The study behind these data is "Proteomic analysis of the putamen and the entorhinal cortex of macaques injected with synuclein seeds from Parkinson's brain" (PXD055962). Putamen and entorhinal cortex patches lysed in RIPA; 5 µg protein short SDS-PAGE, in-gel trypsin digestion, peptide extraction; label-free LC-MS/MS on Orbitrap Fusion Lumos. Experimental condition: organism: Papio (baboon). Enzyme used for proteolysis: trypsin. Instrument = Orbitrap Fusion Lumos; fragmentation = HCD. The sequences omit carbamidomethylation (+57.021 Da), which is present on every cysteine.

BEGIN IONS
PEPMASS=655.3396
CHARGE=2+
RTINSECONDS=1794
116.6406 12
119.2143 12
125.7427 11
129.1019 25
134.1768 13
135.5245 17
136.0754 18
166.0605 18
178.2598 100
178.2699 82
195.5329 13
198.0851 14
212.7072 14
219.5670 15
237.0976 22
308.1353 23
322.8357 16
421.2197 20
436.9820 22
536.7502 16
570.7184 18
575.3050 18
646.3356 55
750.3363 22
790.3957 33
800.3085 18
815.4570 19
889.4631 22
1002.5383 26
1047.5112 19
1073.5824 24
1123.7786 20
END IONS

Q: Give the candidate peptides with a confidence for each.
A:
#1 (fo)-HAALVSQPETTK	0.85

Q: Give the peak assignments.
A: {"y5": 575.3050, "y7": 790.3957, "y8": 889.4631, "y9": 1002.5383, "y10": 1073.5824, "b1": 166.0605, "b2": 237.0976, "b3": 308.1353, "b4": 421.2197, "y1-18": 129.1019, "precursor-18(2+)": 646.3356}

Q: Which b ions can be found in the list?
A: b1, b2, b3 and b4.

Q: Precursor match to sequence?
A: Calculated m/z 655.3410 implies an error of -2.1 ppm.

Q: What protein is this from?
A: Microtubule-associated protein (MAP2, A0A8I5R684, Papio anubis), residues 276 to 287.

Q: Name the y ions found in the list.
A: y5, y7, y8, y9 and y10.